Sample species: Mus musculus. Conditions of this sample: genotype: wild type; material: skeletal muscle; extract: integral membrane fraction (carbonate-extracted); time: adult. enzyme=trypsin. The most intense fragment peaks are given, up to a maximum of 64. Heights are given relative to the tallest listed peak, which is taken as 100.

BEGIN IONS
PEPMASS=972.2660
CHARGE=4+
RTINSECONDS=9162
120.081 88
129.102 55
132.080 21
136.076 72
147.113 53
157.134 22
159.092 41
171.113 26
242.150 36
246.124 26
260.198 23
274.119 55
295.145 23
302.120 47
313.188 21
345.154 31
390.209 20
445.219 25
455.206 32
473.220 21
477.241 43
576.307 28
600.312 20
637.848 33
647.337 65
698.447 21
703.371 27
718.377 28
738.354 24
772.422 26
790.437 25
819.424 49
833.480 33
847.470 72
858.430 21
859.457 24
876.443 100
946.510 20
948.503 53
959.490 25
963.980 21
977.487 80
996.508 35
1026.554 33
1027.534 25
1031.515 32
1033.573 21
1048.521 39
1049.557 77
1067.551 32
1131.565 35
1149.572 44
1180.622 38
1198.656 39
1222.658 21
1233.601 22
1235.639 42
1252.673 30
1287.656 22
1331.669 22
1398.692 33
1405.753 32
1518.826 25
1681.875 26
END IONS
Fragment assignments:
mz,ion
147.11,y1
260.20,y2
647.34,y6
718.38,y7
819.42,y8
876.44,y9
977.49,y10
1048.52,y11
1149.57,y12
274.12,b2
345.15,b3
473.22,b5
1026.55,b10
1331.67,b13
129.10,y1-H2O
858.43,y9-H2O
959.49,y10-H2O
1031.52,y11-NH3
1131.57,y12-H2O
455.21,b5-H2O
246.12,a2
445.22,a5
171.11,IG internal
242.15,IQ internal
313.19,AIQ internal
120.08,imm. F
159.09,imm. W
Putative peptide: SWAGAIQAQIGTFIPWVKDELQALLTATGTAGSQDIK, probability 90%
Chemical formula: C176H277N45O54
Calculated mass: 3885.0313 Da
Intensity explained: 48%
Bonds covered: 14 of 36
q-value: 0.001
Order not fixed by the main ion series: S1-W2, G4-A5, I6-I10, G11-F13, I14-L25, G32-D35